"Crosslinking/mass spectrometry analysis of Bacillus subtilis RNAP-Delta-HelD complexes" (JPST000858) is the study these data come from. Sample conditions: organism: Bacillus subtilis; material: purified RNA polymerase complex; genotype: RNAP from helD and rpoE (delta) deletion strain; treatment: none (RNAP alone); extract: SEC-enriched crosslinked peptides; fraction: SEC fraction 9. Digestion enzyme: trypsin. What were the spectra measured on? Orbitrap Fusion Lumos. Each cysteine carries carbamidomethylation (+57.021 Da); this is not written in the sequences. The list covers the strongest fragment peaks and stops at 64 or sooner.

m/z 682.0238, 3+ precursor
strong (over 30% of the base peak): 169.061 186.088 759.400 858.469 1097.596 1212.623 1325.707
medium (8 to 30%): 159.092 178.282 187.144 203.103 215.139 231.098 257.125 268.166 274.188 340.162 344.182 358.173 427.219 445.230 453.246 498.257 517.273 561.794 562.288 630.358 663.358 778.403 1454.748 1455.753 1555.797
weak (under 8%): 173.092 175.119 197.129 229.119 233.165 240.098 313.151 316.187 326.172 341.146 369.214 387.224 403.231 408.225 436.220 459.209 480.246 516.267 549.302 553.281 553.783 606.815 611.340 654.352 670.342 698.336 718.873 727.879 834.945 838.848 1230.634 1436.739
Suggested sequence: GQATITEIDGTVVEINEVR, secure
Modified residues: none | Elemental formula: C86H146N24O33 | Calculated monoisotopic mass: 2043.0484 Da | Mass error: +0.6 ppm | Intensity explained: 83% | Bonds covered: 11 of 18 | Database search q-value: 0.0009 | Observed mass: 2043.050 Da | Order not shown by the fragments: G1-Q2, I5-I8, D9-V12
Fragment ions: 1212.623 [y11-H2O] | 186.088 [b2] | 858.469 [y7] | 759.400 [y6] | 1097.596 [y10-H2O] | 1325.707 [y12-H2O] | 169.061 [b2-NH3] | 778.403 [y14-H2O++] | 231.098 [internal TE] | 517.273 [y4] | 257.125 [b3] | 630.358 [y5] | 215.139 [internal TI] | 1455.753 [y13-H2O M+1] | 663.358 [y12-H2O++] | 187.144 [internal TI-CO] | 1555.797 [y14-H2O] | 1454.748 [y13-H2O] | 344.182 [internal ITE] | 453.246 [b5-H2O] | 445.230 [internal TITE] | 274.188 [y2] | 340.162 [b4-H2O] | 358.173 [b4] | 203.103 [internal TE-CO] | 326.172 [internal ITE-H2O] | 387.224 [internal ATIT] | 459.209 [internal TEID] | 175.119 [y1] | 606.815 [y11-H2O++] | 316.187 [internal TIT] | 834.945 [y15-H2O++] | 727.879 [y13-H2O++] | 1230.634 [y11] | 240.098 [b3-NH3] | 173.092 [internal AT] | 403.231 [y3] | 197.129 [internal TI-H2O] | 549.302 [y10-H2O++] | 229.119 [internal ID] | 341.146 [b4-NH3]